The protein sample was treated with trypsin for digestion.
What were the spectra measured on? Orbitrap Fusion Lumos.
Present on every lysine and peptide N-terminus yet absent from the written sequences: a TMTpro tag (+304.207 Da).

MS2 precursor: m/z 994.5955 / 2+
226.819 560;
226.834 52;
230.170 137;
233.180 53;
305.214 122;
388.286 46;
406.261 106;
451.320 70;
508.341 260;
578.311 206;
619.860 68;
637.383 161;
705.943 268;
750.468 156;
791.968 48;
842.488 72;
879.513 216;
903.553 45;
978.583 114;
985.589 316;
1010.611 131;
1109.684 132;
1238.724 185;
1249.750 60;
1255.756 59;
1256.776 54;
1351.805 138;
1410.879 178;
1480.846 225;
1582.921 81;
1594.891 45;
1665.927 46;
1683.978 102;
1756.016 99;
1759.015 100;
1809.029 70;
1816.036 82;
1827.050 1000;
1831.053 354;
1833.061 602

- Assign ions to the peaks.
  y(1) +K 451.32 | y(2) +G 508.34 | y(3) +E 637.38 | y(4) +L 750.47 | y(5) +E 879.51 | y(6) +V 978.58 | y(7) +K 1410.88 | y(7)^2 705.94 | y(9) +GD 1582.92 | y(9)^2 791.97 | b(1) +T 406.26 | b(3) +GD 578.31 | b(4) +K 1010.61 | b(5) +V 1109.68 | b(6) +E 1238.72 | b(6)^2 619.86 | b(7) +L 1351.81 | b(8) +E 1480.85 | precursor-18^2 985.59 | intact tag 305.21

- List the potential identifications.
  TGDKVELEGK
Estimated probability: 0.99
Not ruled out: none

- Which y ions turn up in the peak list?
  y1, y2, y3, y4, y5, y6, y7 and y9.

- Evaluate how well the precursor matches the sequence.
  theoretical_mz=994.5958; error=-0.3 ppm.